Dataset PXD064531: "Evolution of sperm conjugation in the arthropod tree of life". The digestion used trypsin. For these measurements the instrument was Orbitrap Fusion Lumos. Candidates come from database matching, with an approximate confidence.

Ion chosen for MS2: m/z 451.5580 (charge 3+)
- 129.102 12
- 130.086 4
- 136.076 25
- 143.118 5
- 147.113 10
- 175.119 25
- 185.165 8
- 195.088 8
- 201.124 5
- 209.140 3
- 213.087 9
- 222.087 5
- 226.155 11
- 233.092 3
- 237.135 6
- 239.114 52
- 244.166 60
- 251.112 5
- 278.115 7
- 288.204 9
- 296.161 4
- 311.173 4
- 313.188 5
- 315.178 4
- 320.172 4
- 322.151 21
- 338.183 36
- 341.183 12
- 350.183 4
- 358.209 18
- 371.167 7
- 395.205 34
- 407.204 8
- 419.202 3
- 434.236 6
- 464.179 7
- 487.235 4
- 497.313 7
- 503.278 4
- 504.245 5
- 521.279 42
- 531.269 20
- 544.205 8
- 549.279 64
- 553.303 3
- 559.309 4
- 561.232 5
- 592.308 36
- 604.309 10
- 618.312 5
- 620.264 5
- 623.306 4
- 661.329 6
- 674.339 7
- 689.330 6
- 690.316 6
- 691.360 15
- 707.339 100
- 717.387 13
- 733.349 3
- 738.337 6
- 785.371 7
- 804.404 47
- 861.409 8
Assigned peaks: 129.102 = y1-H2O | 130.086 = y1-NH3 | 136.076 = Imm-Y | 147.113 = y1 | 209.140 = internal HV-CO | 213.087 = internal PN[Deamidated] | 226.155 = y2-H2O | 237.135 = internal HV | 239.114 = b2 | 244.166 = y2 | 278.115 = internal YN | 311.173 = internal VGPG | 320.172 = b3-H2O | 338.183 = b3 | 341.183 = y3-NH3 | 358.209 = y3 | 395.205 = b4 | 464.179 = internal N[Deamidated]AYN | 504.245 = y4-NH3 | 521.279 = y4 | 531.269 = b6-H2O | 549.279 = b6 | 561.232 = internal PN[Deamidated]AYN | 592.308 = y5 | 690.316 = y6-NH3 | 707.339 = y6 | 861.409 = y8
Possible peptides:
* THVGPGPN[Deamidated]AYNPK | secure
PTMs: deamidation on N8 | Theoretical neutral mass: 1351.6521 Da | Mass error: +0.1 ppm | Protein match: Outer dense fiber protein 3 (g.15499, A0A1B6GHM7) | Residues: 46-58 | Neutral mass: 1351.652 Da | Order not shown by the fragments: T1-H2